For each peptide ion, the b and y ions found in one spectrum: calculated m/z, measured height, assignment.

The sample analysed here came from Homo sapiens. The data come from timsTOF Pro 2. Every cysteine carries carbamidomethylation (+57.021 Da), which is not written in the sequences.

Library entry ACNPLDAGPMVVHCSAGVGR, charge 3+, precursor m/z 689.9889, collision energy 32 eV
232.075(55.9) b2
346.118(91.2) b3
388.230(64.7) y4
443.171(60.3) b4
471.732(76.5) y9++
546.299(30.9) y6
556.255(41.2) b5
635.313(33.8) y12++
663.824(94.1) y13++
671.282(58.8) b6
699.342(86.8) y14++
706.330(100.0) y7
742.319(92.6) b7
756.856(98.5) y15++
813.398(38.2) y16++
843.389(47.1) y8
861.924(61.8) y17++
918.946(67.6) y18++
942.457(14.7) y9
1041.526(16.2) y10
1269.619(19.1) y12
1326.641(16.2) y13

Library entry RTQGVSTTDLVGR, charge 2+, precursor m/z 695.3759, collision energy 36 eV
444.293(100.0) y4
660.367(22.9) y6
730.384(22.9) b7
946.459(43.8) b9
1004.537(29.2) y10
1059.543(25.0) b10
1158.611(27.1) b11
1215.633(62.5) b12
1233.643(89.6) y12

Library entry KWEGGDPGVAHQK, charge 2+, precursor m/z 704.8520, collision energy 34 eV
412.230(23.4) y3
444.224(61.7) b3
673.294(23.4) b6
851.437(53.2) y8
908.458(44.7) y9
965.480(100.0) y10
1094.522(53.2) y11

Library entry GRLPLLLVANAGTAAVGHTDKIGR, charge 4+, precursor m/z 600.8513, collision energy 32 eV
382.263(79.3) b7++
413.730(100.0) y7++
431.797(21.5) b8++
473.319(39.7) y4
491.775(28.1) y9++
524.337(47.1) b10++
537.351(54.5) b5
559.856(43.0) b11++
641.847(26.4) y13++
650.435(57.9) b6
689.394(78.5) y6
734.387(9.9) y15++
763.519(8.3) b7
826.453(23.1) y7
862.587(59.5) b8
883.474(39.7) y8
982.543(11.6) y9
1053.580(33.1) y10
1282.686(21.5) y13

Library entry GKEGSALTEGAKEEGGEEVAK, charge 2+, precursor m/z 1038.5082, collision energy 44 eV
446.261(39.6) y4
632.325(71.7) y6
643.341(22.6) b7
689.346(50.9) y7
744.389(81.2) b8
873.431(83.0) b9
947.432(100.0) y9
1001.490(45.3) b11
1129.585(45.3) b12
1203.585(20.8) y12
1387.670(18.9) b14
1433.675(41.5) y14

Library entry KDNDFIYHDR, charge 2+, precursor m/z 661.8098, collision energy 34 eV
290.146(22.1) y2
427.205(42.8) y3
473.199(34.3) b4
590.268(100.0) y4
620.267(30.7) b5
703.352(72.9) y5
733.352(32.2) b6
850.421(9.3) y6
896.415(12.1) b7
965.448(7.1) y7
1033.474(29.3) b8
1079.490(26.4) y8
1148.501(32.2) b9
1194.517(33.6) y9

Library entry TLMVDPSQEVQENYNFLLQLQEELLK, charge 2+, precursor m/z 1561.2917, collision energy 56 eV
502.324(25.0) y4
631.366(100.0) y5
872.418(62.5) b8
1001.461(60.0) b9
1634.737(62.5) b14

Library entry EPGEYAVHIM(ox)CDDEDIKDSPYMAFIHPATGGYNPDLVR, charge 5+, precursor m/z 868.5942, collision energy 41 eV
284.124(92.5) b3
300.179(80.0) y5++
387.271(58.7) y3
413.167(47.5) b4
442.201(62.5) b8++
502.298(48.8) y4
546.278(63.8) y10++
599.351(70.0) y5
630.323(100.0) y12++
698.852(83.7) y13++
713.394(28.8) y6
746.336(70.0) b7
828.928(43.8) y15++
864.447(16.2) y16++
876.457(27.5) y7
883.394(100.0) b8
889.338(43.8) b15++
929.967(63.8) y17++
933.479(70.0) y8
990.500(26.2) y9
1060.025(47.5) y19++
1091.548(46.2) y10
1103.541(33.7) y20++
1162.585(32.5) y11
1225.102(80.0) y22++
1259.638(26.2) y12
1396.697(38.7) y13
1656.849(38.7) y15

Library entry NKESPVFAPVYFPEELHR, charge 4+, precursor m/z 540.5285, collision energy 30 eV
390.704(100.0) y6++
425.262(54.6) y3
437.227(64.0) b8++
459.220(45.3) b4
545.769(54.6) y8++
554.305(30.2) y4
556.273(72.1) b5
595.304(43.0) y9++
655.341(77.9) b6
683.347(27.9) y5
780.400(77.9) y6
802.409(12.8) b7
802.417(12.8) y13++
927.468(41.9) y7
1090.532(41.9) y8
1189.600(34.9) y9
1286.653(41.9) y10

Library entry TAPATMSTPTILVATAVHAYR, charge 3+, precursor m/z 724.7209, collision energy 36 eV
270.145(33.0) b3
358.696(71.0) y6++
409.219(65.0) y3
442.230(25.0) b5
444.738(24.0) y8++
494.272(100.0) y9++
546.278(36.0) y4
550.814(42.0) y10++
645.347(10.0) y5
706.406(34.0) y13++
716.384(50.0) y6
756.930(11.0) y14++
800.446(42.0) y15++
817.432(43.0) y7
888.469(24.0) y8
916.490(11.0) y17++
987.537(50.0) y9
999.522(31.0) b20++
1100.621(53.0) y10
1411.806(21.0) y13

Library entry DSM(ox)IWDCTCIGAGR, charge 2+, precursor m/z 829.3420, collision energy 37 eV
303.178(27.2) y3
350.102(22.3) b3
360.199(100.0) y4
463.186(10.7) b4
473.283(56.3) y5
633.314(33.0) y6
649.265(21.4) b5
734.361(30.1) y7
894.392(36.9) y8
924.323(28.1) b7
1009.419(53.4) y9
1025.370(40.8) b8
1195.498(42.7) y10
1298.485(20.4) b10
1308.582(51.5) y11
1426.544(13.6) b12

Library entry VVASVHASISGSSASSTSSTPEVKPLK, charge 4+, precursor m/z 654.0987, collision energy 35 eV
357.250(42.2) y3
405.758(56.9) y7++
485.345(9.8) y4
810.508(100.0) y7
1008.547(37.3) b11

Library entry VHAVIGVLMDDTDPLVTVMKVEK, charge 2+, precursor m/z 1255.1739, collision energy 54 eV
308.172(37.6) b3
375.224(9.2) y3
407.240(26.6) b4
503.319(18.3) y4
520.324(100.0) b5
577.346(9.2) b6
676.414(32.1) b7
789.498(11.0) b8
834.475(9.2) y7
920.539(63.3) b9
1035.566(11.0) b10
1143.681(22.0) y10
1150.593(10.1) b11
1258.708(25.7) y11
1366.667(10.1) b13
1589.809(44.0) y14
1675.872(10.1) b16